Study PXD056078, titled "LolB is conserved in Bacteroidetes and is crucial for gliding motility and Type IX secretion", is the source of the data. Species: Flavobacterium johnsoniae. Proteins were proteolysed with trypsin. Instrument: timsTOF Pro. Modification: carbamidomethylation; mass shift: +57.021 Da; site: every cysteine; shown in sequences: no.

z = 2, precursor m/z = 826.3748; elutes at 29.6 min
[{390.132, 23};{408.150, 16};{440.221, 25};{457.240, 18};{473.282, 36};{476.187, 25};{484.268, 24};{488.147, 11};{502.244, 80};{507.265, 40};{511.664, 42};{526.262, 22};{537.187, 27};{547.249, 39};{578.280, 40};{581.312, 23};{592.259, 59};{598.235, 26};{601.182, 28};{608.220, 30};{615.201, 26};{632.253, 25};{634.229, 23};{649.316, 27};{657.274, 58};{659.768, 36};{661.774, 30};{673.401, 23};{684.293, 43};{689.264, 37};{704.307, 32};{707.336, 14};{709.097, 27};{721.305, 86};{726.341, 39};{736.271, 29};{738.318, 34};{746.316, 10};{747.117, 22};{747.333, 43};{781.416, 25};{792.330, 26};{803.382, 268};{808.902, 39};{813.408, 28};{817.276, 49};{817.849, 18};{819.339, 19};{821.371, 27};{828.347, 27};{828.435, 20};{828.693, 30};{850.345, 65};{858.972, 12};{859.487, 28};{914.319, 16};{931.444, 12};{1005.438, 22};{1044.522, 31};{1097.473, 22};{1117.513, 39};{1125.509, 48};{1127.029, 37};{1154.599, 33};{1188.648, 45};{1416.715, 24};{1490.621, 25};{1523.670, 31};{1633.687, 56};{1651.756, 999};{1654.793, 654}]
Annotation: 803.382 y7; 721.305 b6; 502.244 y4; 578.280 y10-H2O++; 726.341 y12++; 1044.522 y9; 608.220 b5; 649.316 y5; 817.849 precursor-NH3++; 931.444 y8
Matches:
- AEYDEIQPGFHMSK, good, 90%
Modified residues: none
Monoisotopic mass: 1650.7348 Da
Mass error: +0.1 ppm
Bond coverage: 6 of 13
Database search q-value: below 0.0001
Observed mass: 1650.735 Da
Residues whose order the peaks leave open: A1-E2, Y3-E5, P8-G9, H11-K14